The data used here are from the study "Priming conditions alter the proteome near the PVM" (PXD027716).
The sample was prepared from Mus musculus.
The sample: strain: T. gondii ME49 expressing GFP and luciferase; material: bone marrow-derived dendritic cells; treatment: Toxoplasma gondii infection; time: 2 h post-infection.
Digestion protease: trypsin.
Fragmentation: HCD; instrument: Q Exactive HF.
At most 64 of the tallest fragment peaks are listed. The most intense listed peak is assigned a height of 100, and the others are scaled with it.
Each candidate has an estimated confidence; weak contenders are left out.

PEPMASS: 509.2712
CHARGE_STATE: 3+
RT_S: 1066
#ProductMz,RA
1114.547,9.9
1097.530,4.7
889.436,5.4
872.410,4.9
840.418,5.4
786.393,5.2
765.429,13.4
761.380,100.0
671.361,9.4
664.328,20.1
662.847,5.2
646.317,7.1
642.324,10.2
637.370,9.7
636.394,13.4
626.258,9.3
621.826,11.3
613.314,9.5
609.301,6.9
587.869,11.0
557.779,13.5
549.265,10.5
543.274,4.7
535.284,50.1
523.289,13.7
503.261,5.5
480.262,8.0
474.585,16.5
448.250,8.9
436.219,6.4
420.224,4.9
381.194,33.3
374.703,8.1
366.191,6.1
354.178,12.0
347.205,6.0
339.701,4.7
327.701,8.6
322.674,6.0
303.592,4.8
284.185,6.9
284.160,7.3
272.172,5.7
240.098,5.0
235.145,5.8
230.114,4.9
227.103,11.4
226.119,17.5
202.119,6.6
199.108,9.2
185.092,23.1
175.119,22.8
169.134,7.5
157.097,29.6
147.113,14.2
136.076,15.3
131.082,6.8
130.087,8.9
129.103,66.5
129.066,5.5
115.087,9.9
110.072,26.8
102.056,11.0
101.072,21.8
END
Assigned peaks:
101.072 → Imm-Q
102.056 → Imm-E
157.097 → a2+
175.119 → y1+
185.092 → b2+
199.108 → internal PE-CO
226.119 → internal PQ
227.103 → internal PE
284.160 → b3+
347.205 → y3+
354.178 → internal PQQ
374.703 → b7-NH3++
381.194 → y7++
436.219 → y8-H2O++
448.250 → y4+
480.262 → y13+++
535.284 → y5+
549.265 → y10-NH3++
557.779 → y10++
613.314 → y11-NH3++
621.826 → y11++
637.370 → b6+
646.317 → y6-H2O+
662.847 → y12-NH3++
664.328 → y6+
671.361 → y12++
761.380 → y7+
765.429 → b7+
872.410 → y8-NH3+
889.436 → y8+
1097.530 → y10-NH3+
1114.547 → y10+
Best candidate: SPVKPQQPESTTAR
Chance of being right: 99%
Mods: none
Theoretical neutral mass: 1524.7896 Da
Matched intensity: 61%
Cleavages seen: 11 of 13
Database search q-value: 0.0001
Observed mass: 1524.792 Da
Order not fixed by the main ion series: P5-Q6, T12-A13